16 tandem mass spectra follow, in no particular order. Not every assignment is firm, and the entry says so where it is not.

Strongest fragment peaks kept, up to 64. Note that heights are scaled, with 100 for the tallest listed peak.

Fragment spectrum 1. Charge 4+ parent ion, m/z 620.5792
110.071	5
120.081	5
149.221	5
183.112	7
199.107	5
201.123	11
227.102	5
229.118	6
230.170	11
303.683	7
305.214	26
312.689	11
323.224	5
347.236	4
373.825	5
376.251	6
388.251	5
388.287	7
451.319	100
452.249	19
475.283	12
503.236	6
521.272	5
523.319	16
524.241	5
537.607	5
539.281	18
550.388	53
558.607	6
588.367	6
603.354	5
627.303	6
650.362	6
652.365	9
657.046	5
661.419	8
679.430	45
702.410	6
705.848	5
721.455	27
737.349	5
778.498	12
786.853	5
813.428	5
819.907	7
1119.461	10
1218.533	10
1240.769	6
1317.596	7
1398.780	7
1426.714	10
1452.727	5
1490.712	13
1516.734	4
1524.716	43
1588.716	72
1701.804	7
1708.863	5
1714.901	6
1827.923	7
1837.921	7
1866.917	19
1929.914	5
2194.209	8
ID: (tmtpro)-M(ox)SINAEDVVVGDLVEVK(tmtpro) and a calcium ion in place of two protons (+37.947 Da), position not fixed by the fragments
Match confidence: probable, 90%
Ion assignments:
- 451.319: y1
- 550.388: y2
- 679.430: y3
- 778.498: y4
- 1827.923: y14
- 452.249: b1
- 539.281: b2
- 652.365: b3
- 1119.461: b7
- 1218.533: b8
- 1317.596: b9
- 1588.716: b12
- 1701.804: b13
- 1929.914: b15
- 661.419: y3-H2O
- 523.319: y7-H2O++
- 475.283: b2-CH4SO
- 521.272: b2-H2O
- 588.367: b3-CH4SO
- 702.410: b4-CH4SO
- 1524.716: b12-CH4SO
- 183.112: internal SI-H2O
- 201.123: internal SI
- 229.118: internal DL
- 305.214: whole tag

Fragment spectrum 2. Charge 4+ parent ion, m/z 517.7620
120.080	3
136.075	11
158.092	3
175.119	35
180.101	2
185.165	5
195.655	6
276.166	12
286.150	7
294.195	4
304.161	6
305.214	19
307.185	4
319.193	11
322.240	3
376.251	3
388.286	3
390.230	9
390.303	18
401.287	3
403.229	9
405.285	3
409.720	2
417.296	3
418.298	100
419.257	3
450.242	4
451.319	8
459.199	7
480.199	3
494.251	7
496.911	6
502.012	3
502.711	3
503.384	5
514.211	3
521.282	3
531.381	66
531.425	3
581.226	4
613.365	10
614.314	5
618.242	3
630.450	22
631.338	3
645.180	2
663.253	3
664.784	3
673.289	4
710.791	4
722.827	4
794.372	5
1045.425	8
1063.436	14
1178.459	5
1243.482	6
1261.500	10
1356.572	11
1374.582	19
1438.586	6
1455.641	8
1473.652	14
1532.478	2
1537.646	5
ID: (tmtpro)-IIVIM(ox)DSYGSDLVER plus a calcium ion in place of two protons (+37.947 Da), site not determined
Match confidence: probable, 90%
Ion assignments:
- 175.119: y1
- 304.161: y2
- 403.229: y3
- 1063.436: y9
- 1178.459: y10
- 663.253: y11++
- 1438.586: y12
- 1537.646: y13
- 418.298: b1
- 531.381: b2
- 630.450: b3
- 158.092: y1-NH3
- 286.150: y2-H2O
- 1045.425: y9-H2O
- 581.226: y10-NH3++
- 1261.500: y11-CH4SO
- 1374.582: y12-CH4SO
- 710.791: y12-H2O++
- 1473.652: y13-CH4SO
- 390.303: a1
- 503.384: a2
- 136.075: immonium Y
- 305.214: whole tag

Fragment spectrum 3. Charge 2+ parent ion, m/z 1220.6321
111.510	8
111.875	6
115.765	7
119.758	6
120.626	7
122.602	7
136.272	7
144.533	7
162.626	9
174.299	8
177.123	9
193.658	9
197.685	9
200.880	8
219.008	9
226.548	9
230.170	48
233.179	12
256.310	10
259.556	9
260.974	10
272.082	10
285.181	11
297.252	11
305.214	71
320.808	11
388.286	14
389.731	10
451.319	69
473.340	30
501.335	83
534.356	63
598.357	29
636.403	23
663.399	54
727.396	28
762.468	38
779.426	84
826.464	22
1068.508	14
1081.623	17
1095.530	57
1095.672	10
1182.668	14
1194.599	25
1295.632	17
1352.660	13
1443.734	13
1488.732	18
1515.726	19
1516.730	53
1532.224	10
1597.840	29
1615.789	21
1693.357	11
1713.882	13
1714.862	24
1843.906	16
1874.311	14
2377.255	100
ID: (tmtpro)-PVYDGGSDVTGYVVEM(ox)K(tmtpro)
Match confidence: secure, 99%
Modified residues: a TMTpro tag on the N-terminus, oxidation on M16 and a TMTpro tag on K17
Ion assignments:
- 451.319: y1
- 598.357: y2
- 727.396: y3
- 826.464: y4
- 501.335: b2
- 779.426: b4
- 1095.530: b8
- 1194.599: b9
- 1295.632: b10
- 1352.660: b11
- 1515.726: b12
- 1713.882: b14
- 534.356: y2-CH4SO
- 663.399: y3-CH4SO
- 762.468: y4-CH4SO
- 1081.623: y7-CH4SO
- 1182.668: y8-CH4SO
- 1443.734: y10-NH3
- 1597.840: y13-CH4SO
- 473.340: a2
- 636.403: a3
- 305.214: whole tag

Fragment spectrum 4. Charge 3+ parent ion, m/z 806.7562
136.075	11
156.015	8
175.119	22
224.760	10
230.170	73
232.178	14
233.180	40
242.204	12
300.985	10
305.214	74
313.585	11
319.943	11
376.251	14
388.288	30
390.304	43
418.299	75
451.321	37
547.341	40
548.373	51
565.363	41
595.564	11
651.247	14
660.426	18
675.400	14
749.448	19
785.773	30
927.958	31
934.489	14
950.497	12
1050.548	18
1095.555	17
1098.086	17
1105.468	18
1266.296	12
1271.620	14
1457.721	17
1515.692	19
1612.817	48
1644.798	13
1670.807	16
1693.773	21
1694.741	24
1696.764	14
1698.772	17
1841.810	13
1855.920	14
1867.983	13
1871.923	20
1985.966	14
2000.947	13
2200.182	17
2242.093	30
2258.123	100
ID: (tmtpro)-IEQGW(diox)TYGPVRDDNK(tmtpro)
Match confidence: probable, 85%
Modified residues: a TMTpro tag on the N-terminus, dioxidation on W5 and a TMTpro tag on K15
Ion assignments:
- 451.321: y1
- 565.363: y2
- 1871.923: y13
- 418.299: b1
- 547.341: b2
- 675.400: b3
- 950.497: b5
- 1271.620: b8
- 934.489: y5-NH3
- 927.958: y13-NH3++
- 390.304: a1
- 136.075: immonium Y
- 305.214: whole tag

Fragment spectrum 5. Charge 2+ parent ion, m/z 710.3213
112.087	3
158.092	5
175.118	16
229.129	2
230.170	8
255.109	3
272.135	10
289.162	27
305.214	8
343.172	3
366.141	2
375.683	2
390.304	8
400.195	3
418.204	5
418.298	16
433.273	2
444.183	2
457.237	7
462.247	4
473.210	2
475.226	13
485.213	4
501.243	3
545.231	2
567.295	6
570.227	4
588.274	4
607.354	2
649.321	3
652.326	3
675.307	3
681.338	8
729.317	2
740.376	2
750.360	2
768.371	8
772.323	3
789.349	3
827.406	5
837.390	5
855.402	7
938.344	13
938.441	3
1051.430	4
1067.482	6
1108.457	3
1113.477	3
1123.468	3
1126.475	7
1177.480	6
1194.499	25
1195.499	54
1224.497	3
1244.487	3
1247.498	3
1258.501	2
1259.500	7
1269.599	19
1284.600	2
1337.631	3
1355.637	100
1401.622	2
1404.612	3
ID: [+304.2071]-LC[+45.9877]NSSM[+15.9949]ENR
Match confidence: probable, 90%
Ion assignments:
- 175.118: y1
- 289.162: y2
- 418.204: y3
- 418.298: b1
- 567.295: b2
- 681.338: b3
- 768.371: b4
- 855.402: b5
- 158.092: y1-NH3
- 272.135: y2-NH3
- 400.195: y3-H2O
- 501.243: y4-CH4SO
- 588.274: y5-CH4SO
- 675.307: y6-CH4SO
- 789.349: y7-CH4SO
- 938.344: y8-CH4SO
- 750.360: b4-H2O
- 837.390: b5-H2O
- 938.441: b6-CH4SO
- 1067.482: b7-CH4SO
- 1113.477: b7-H2O
- 390.304: a1
- 740.376: a4
- 827.406: a5
- 112.087: immonium R-NH3
- 305.214: whole tag

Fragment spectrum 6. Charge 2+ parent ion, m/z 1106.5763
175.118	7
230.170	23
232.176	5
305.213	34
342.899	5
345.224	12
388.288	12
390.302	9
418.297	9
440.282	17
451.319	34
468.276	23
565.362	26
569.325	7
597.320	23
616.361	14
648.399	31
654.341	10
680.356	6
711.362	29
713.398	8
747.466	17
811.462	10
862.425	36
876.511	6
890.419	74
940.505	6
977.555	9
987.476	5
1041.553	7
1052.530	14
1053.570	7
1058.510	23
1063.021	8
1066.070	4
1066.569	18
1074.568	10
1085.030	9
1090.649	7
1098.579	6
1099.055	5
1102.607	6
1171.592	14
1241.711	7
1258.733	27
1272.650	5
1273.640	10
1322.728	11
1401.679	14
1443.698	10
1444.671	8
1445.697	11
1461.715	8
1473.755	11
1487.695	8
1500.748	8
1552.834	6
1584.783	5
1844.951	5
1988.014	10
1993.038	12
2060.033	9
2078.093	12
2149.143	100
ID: unknown

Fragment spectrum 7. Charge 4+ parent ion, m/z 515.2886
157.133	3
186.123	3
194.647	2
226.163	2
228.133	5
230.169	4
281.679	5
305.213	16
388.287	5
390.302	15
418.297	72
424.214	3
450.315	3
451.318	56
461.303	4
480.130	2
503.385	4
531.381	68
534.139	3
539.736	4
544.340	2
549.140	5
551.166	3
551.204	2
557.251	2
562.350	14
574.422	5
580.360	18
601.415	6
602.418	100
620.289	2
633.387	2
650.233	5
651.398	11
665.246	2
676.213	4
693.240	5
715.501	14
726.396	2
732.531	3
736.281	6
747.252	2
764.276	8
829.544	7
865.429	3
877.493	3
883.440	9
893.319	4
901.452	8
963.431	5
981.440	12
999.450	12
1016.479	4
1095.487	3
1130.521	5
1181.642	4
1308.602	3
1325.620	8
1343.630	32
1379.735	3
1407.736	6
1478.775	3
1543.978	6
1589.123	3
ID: (tmtpro)-IIAINVNDPEAEK(tmtpro) with an aluminium ion in place of three protons (+23.958 Da) (unlocalised)
Match confidence: probable, 90%
Ion assignments:
- 451.318: y1
- 226.163: y1++
- 580.360: y2
- 651.398: y3
- 877.493: y5
- 1016.479: y6
- 1130.521: y7
- 1343.630: y9
- 418.297: b1
- 531.381: b2
- 602.418: b3
- 715.501: b4
- 829.544: b5
- 1181.642: b8
- 1407.736: b10
- 1478.775: b11
- 562.350: y2-H2O
- 281.679: y2-H2O++
- 633.387: y3-H2O
- 999.450: y6-NH3
- 557.251: y7-NH3++
- 1325.620: y9-H2O
- 390.302: a1
- 503.385: a2
- 574.422: a3
- 1379.735: a10
- 228.133: internal IN
- 480.130: internal ND(al)PE
- 305.213: whole tag

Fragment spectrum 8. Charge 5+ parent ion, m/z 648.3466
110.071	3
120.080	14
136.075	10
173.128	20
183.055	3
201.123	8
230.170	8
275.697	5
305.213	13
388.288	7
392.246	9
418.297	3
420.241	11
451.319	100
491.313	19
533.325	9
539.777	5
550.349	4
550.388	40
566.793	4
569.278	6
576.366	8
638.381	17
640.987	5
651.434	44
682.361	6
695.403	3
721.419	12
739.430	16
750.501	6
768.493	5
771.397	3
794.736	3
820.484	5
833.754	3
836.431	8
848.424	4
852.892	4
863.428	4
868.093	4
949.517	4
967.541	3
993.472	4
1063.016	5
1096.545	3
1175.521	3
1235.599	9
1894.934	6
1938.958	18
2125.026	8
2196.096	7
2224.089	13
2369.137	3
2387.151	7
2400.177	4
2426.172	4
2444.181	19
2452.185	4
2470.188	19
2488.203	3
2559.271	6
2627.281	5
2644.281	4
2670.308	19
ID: (tmtpro)-SVFTVEGAEK(tmtpro)EDEGVYTVTVK(tmtpro) + a calcium ion in place of two protons (+37.947 Da) (site open)
Match confidence: probable, 90%
Ion assignments:
- 451.319: y1
- 550.388: y2
- 275.697: y2++
- 651.434: y3
- 750.501: y4
- 392.246: b1
- 491.313: b2
- 638.381: b3
- 739.430: b4
- 967.541: b6
- 1938.958: b12
- 2125.026: b14
- 1063.016: b14++
- 2224.089: b15
- 2387.151: b16
- 2488.203: b17
- 721.419: b4-H2O
- 820.484: b5-H2O
- 2369.137: b16-H2O
- 2470.188: b17-H2O
- 1235.599: b17-H2O++
- 2670.308: b19-H2O
- 2196.096: a15
- 173.128: internal TV-CO
- 201.123: internal TV
- 120.080: immonium F
- 136.075: immonium Y
- 305.213: whole tag

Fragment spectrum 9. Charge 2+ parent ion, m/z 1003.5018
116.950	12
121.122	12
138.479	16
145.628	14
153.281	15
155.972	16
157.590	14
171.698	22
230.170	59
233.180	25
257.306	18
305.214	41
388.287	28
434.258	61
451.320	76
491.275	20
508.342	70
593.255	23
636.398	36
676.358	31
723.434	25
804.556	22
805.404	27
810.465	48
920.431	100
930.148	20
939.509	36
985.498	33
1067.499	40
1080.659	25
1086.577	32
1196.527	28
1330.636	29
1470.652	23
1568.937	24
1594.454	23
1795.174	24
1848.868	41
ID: (tmtpro)-EGGQEDFESSGAGK(tmtpro)
Match confidence: secure, 99%
Modified residues: a TMTpro tag on the N-terminus and a TMTpro tag on K14
Peptide ends: one end was not made by the enzyme
Ion assignments:
- 451.320: y1
- 508.342: y2
- 636.398: y4
- 723.434: y5
- 810.465: y6
- 939.509: y7
- 1086.577: y8
- 1330.636: y10
- 434.258: b1
- 491.275: b2
- 676.358: b4
- 805.404: b5
- 920.431: b6
- 1067.499: b7
- 305.214: whole tag

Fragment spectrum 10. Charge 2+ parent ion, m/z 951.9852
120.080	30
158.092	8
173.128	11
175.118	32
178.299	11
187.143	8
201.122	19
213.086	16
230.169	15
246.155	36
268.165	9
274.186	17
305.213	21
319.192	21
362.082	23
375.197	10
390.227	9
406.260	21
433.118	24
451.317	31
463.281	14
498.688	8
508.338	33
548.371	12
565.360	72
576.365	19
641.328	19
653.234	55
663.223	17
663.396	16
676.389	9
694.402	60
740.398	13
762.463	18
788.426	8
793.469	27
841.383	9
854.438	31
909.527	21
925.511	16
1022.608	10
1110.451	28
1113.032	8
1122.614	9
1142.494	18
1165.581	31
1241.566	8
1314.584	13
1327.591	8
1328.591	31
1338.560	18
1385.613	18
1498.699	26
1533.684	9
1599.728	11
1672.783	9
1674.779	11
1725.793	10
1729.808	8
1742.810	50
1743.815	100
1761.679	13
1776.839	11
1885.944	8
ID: [+304.2071]-TGISVFIIDC[+45.9877]EEAR
Match confidence: probable, 90%
Ion assignments:
- 175.118: y1
- 246.155: y2
- 375.197: y3
- 653.234: y5
- 1327.591: y11
- 406.260: b1
- 463.281: b2
- 576.365: b3
- 663.396: b4
- 762.463: b5
- 909.527: b6
- 1022.608: b7
- 158.092: y1-NH3
- 548.371: a3
- 120.080: immonium F
- 305.213: whole tag

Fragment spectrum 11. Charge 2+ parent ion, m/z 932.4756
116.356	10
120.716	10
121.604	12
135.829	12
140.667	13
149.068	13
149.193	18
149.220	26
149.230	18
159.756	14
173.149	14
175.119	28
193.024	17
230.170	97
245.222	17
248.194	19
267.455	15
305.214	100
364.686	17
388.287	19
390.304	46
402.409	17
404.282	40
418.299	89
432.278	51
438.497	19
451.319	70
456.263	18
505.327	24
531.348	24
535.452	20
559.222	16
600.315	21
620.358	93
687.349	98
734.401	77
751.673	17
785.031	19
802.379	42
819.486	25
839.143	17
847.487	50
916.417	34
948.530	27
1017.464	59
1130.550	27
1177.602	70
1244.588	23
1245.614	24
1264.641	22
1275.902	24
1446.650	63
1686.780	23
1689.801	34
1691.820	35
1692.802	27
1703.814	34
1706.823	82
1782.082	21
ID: [+304.2071]-LSDNLTNDSC[+45.9877]K[+304.2071]
Match confidence: probable, 90%
Ion assignments:
- 451.319: y1
- 600.315: y2
- 687.349: y3
- 802.379: y4
- 916.417: y5
- 1017.464: y6
- 1130.550: y7
- 1244.588: y8
- 1446.650: y10
- 418.299: b1
- 505.327: b2
- 620.358: b3
- 734.401: b4
- 847.487: b5
- 948.530: b6
- 1177.602: b8
- 1264.641: b9
- 390.304: a1
- 819.486: a5
- 305.214: whole tag

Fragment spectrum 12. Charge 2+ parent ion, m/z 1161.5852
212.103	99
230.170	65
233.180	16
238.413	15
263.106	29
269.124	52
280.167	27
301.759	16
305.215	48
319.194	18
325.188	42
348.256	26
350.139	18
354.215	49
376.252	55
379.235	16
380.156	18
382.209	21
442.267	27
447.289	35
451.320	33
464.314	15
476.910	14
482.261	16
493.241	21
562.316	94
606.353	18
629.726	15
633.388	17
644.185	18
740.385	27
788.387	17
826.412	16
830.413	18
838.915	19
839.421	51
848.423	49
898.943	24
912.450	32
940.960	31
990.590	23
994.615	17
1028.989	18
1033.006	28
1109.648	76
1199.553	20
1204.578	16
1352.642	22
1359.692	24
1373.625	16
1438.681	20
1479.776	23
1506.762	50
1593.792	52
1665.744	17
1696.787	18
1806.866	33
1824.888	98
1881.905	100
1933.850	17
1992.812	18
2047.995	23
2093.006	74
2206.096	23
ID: [+304.2071]-AADK[+304.2071]DTC[+45.9877]FSTEGPNLV
Match confidence: probable, 90%
Ion assignments:
- 442.267: y4
- 376.252: b1
- 447.289: b2
- 562.316: b3
- 994.615: b4
- 1109.648: b5
- 1359.692: b7
- 1506.762: b8
- 1593.792: b9
- 912.450: b11++
- 940.960: b12++
- 482.261: y5-NH3
- 788.387: b9-H2O++
- 838.915: b10-H2O++
- 1806.866: b11-NH3
- 348.256: a1
- 269.124: internal GPN
- 325.188: internal PNL
- 382.209: internal GPNL
- 305.215: whole tag

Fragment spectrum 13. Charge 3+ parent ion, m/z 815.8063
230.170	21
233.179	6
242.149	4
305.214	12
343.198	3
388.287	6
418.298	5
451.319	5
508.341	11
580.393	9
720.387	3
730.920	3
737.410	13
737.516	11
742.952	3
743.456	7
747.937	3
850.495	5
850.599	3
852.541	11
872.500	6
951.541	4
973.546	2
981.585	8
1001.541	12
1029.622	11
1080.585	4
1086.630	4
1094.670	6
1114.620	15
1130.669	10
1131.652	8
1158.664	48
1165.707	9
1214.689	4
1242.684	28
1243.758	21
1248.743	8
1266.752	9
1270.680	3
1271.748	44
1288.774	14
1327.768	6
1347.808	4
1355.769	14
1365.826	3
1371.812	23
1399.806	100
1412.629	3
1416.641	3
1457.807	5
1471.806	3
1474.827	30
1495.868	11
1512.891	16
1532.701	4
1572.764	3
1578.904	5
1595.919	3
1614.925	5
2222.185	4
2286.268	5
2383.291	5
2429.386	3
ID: (tmtpro)-K(tmtpro)DEIATVETINN(deam)GK(tmtpro)
Match confidence: probable, 85%
Competing matches: (tmtpro)-K(tmtpro)DEIATVETIN(deam)NGK(tmtpro) - outside chance, 15%
Modified residues: a TMTpro tag on the N-terminus, a TMTpro tag on K1, deamidation on N12 and a TMTpro tag on K14
Ion assignments (first sequence):
- 451.319: y1
- 508.341: y2
- 737.410: y4
- 850.495: y5
- 951.541: y6
- 1080.585: y7
- 737.516: b1
- 852.541: b2
- 981.585: b3
- 1094.670: b4
- 1165.707: b5
- 1266.752: b6
- 1365.826: b7
- 747.937: b8++
- 1595.919: b9
- 720.387: y4-NH3
- 1248.743: b6-H2O
- 1347.808: b7-H2O
- 305.214: whole tag

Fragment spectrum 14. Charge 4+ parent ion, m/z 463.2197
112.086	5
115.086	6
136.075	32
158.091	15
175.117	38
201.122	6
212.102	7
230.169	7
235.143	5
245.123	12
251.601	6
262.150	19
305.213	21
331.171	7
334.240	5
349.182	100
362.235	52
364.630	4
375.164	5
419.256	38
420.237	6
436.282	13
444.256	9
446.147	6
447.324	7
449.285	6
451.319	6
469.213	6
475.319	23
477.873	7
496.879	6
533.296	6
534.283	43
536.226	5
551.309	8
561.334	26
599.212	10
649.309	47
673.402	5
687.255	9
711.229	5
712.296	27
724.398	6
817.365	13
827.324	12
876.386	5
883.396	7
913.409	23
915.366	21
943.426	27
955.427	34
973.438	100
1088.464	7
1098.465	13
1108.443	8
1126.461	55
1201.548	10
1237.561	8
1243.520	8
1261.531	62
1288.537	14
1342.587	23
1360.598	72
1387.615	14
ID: (tmtpro)-GGDDLDPNYVLSSR with a calcium ion in place of two protons (+37.947 Da) (unlocalised)
Match confidence: probable, 90%
Ion assignments:
- 175.117: y1
- 262.150: y2
- 349.182: y3
- 561.334: y5
- 724.398: y6
- 1088.464: y9
- 1201.548: y10
- 362.235: b1
- 419.256: b2
- 534.283: b3
- 649.309: b4
- 915.366: b6
- 1126.461: b8
- 158.091: y1-NH3
- 245.123: y2-NH3
- 331.171: y3-H2O
- 444.256: y4-H2O
- 536.226: y9-NH3++
- 1108.443: b8-H2O
- 334.240: a1
- 1098.465: a8
- 201.122: internal LS
- 212.102: internal PN
- 375.164: internal PNY
- 112.086: immonium R-NH3
- 136.075: immonium Y
- 305.213: whole tag

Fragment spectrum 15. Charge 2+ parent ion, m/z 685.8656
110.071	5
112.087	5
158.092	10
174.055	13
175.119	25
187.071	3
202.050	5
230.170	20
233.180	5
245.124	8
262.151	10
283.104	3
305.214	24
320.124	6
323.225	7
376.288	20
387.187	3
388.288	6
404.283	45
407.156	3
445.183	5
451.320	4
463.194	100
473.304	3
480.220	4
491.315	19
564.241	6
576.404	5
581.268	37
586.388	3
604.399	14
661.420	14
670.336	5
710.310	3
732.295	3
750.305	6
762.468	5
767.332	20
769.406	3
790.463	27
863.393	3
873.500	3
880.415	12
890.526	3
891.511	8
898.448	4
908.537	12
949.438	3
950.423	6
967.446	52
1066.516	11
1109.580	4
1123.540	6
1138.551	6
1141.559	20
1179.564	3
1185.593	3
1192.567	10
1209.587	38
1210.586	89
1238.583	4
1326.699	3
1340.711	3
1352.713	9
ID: (tmtpro)-VSLGETW(diox)SR
Match confidence: probable, 90%
Modified residues: a TMTpro tag on the N-terminus and dioxidation on W7
Ion assignments:
- 175.119: y1
- 262.151: y2
- 480.220: y3
- 581.268: y4
- 710.310: y5
- 767.332: y6
- 880.415: y7
- 967.446: y8
- 404.283: b1
- 491.315: b2
- 604.399: b3
- 661.420: b4
- 790.463: b5
- 891.511: b6
- 1109.580: b7
- 158.092: y1-NH3
- 245.124: y2-NH3
- 463.194: y3-NH3
- 564.241: y4-NH3
- 750.305: y6-NH3
- 863.393: y7-NH3
- 949.438: y8-H2O
- 950.423: y8-NH3
- 473.304: b2-H2O
- 586.388: b3-H2O
- 873.500: b6-H2O
- 376.288: a1
- 576.404: a3
- 762.468: a5
- 187.071: internal GE
- 320.124: internal TW(diox)
- 387.187: internal SLGE
- 407.156: internal TW(diox)S
- 112.087: immonium R-NH3
- 305.214: whole tag

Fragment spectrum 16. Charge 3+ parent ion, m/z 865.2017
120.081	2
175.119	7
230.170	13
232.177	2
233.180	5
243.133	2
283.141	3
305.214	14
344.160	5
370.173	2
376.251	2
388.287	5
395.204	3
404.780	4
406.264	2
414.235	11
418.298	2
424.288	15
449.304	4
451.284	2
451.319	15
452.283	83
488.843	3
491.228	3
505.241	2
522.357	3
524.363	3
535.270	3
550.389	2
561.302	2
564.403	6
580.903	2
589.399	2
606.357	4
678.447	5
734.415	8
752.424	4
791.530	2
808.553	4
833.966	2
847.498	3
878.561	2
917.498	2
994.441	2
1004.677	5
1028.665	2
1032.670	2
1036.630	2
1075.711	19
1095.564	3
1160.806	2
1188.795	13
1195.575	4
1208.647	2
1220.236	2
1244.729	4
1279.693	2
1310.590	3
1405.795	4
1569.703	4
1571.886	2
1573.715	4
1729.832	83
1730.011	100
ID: (tmtpro)-AK(tmtpro)PVALPGSQGTSLNLK(tmtpro)
Match confidence: secure, 99%
Modified residues: a TMTpro tag on the N-terminus, a TMTpro tag on K2 and a TMTpro tag on K17
Peptide ends: one end was not made by the enzyme
Ion assignments:
- 451.319: y1
- 564.403: y2
- 678.447: y3
- 791.530: y4
- 878.561: y5
- 1036.630: y7
- 1405.795: y11
- 376.251: b1
- 808.553: b2
- 404.780: b2++
- 1004.677: b4
- 1075.711: b5
- 1188.795: b6
- 1160.806: a6
- 305.214: whole tag

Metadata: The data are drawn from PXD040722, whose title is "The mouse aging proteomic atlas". The sample was prepared from Mus musculus. Proteolysis: trypsin. The mass spectrometer was Orbitrap Fusion Lumos.